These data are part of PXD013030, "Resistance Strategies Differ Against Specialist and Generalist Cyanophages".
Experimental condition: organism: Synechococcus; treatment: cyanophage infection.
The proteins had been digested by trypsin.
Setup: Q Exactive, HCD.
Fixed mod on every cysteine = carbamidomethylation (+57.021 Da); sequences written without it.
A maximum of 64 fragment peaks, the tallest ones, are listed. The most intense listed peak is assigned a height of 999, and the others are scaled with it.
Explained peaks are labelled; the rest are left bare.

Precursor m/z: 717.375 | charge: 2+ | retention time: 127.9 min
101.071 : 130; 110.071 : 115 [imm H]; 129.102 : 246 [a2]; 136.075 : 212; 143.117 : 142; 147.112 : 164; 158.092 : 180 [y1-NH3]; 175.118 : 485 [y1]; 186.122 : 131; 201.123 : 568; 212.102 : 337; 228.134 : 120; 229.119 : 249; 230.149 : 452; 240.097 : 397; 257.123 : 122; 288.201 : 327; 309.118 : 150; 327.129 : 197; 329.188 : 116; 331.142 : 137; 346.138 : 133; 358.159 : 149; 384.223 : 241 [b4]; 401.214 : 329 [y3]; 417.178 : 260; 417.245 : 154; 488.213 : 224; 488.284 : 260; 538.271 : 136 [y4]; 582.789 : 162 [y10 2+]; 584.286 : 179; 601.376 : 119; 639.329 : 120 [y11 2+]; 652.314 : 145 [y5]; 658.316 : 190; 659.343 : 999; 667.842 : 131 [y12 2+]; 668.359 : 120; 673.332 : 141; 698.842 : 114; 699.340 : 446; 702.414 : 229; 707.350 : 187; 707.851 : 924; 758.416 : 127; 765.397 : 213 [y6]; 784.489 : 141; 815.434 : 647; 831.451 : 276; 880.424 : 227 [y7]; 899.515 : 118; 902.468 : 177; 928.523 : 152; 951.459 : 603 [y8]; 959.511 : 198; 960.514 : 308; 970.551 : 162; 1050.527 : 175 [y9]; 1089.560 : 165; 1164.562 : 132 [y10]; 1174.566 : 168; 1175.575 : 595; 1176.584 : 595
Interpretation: VGLNVADLNHPER, 99%
Calculated monoisotopic mass: 1432.7423 Da
Cleavages seen: 11 of 12
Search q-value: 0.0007
Observed mass: 1432.735 Da
Order not shown by the fragments: P11-E12